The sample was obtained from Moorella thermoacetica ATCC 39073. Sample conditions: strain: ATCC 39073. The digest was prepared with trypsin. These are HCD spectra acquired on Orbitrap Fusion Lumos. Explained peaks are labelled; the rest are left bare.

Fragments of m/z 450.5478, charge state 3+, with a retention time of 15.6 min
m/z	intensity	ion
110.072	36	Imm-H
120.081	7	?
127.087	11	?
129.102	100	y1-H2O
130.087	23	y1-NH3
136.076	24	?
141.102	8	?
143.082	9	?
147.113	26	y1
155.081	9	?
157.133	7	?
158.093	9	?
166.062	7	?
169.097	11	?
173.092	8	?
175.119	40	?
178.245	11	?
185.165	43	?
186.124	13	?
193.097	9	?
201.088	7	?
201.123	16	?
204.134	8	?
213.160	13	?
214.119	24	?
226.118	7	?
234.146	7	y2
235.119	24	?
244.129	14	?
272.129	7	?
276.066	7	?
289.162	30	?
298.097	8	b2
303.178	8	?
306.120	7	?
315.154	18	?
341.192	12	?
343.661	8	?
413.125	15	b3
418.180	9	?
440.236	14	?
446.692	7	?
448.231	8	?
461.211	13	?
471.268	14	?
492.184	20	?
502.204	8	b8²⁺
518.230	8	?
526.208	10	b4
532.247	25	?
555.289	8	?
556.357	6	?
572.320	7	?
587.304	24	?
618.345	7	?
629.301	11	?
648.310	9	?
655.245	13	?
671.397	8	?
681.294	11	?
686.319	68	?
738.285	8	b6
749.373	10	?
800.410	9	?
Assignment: HC(cam)DLPDHQLSK (confidence 0.90)
Mods: carbamidomethylation on C2; Formula: C56H88N18O19S; Calculated mass: 1348.6194 Da; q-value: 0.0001; Measured neutral mass: 1348.622 Da
Likely also present: LVGPAGDNR (2+), giving y1 175.119, b2 213.160, y2 289.162, y4 461.211, y5 532.247, y6 629.301, y7 686.319